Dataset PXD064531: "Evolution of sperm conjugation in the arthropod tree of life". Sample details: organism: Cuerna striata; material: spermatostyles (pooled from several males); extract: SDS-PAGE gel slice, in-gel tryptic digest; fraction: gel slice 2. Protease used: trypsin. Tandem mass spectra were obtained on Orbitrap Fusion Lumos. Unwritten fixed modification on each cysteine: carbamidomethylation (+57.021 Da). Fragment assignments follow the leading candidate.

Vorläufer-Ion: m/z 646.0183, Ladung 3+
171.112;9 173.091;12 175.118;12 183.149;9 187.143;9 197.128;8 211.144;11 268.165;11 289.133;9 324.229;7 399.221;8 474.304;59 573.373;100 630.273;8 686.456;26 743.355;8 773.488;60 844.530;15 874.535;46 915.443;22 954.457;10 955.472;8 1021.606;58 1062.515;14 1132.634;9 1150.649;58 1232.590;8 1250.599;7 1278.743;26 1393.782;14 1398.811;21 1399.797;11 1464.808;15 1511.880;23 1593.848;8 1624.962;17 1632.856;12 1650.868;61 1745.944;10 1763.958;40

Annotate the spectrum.
573.373 y5
1650.868 y15
773.488 y7
474.304 y4
1150.649 y10
1021.606 y9
874.535 y8
1763.958 y16
686.456 y6
1278.743 y11
915.443 b9
1464.808 y13
1393.782 y12
1062.515 b10
175.118 y1
1632.856 y15-H2O
173.091 b2
268.165 b3-H2O
1745.944 y16-H2O
1132.634 y10-H2O
171.112 int LG
1593.848 y14
1232.590 b12-H2O
1250.599 b12

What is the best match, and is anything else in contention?
ATLGEADKEFTSIVSLVR
Confidence: almost certain, 99%

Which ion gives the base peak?
That peak, m/z 573.373, is y5: the last 5 residues (VSLVR), charge 1+.

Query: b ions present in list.
b2, b9, b10 and b12.